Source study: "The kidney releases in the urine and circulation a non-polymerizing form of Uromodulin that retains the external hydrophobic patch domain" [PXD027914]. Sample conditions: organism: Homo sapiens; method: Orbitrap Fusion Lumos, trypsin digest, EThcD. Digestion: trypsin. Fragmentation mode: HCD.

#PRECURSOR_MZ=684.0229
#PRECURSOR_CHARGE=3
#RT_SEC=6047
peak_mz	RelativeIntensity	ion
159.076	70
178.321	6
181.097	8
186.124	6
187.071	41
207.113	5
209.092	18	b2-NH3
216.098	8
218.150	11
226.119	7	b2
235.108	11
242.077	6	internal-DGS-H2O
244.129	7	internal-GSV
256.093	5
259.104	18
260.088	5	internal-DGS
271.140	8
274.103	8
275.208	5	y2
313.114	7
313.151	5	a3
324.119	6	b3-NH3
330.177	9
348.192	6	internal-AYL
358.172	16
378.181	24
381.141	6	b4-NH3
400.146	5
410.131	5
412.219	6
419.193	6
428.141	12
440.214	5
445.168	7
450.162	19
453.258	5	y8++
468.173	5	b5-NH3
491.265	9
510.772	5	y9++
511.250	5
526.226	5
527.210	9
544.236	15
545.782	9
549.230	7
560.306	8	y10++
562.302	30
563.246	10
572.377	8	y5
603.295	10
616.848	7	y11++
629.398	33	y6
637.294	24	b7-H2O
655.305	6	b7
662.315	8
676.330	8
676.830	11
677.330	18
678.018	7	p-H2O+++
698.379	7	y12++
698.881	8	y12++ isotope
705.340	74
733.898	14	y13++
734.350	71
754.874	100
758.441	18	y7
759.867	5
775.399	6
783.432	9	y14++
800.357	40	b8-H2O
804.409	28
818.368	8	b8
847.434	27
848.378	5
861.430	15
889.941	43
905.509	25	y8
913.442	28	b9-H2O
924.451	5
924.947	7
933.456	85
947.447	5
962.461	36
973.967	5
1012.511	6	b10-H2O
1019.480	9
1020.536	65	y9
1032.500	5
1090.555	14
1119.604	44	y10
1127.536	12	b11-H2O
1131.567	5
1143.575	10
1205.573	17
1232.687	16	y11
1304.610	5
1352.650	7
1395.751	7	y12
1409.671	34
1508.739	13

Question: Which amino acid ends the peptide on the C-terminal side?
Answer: Lysine, written K.

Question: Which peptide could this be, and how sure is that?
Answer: QPDGSVAYLVDFEGPSLKK
ID confidence: very high, 99%

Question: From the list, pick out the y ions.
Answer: y2, y5, y6, y7, y8, y9, y10, y11, y12, y13 and y14.

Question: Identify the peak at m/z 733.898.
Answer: That peak, m/z 733.898, is y13++: the last 13 residues (AYLVDFEGPSLKK), charge 2+.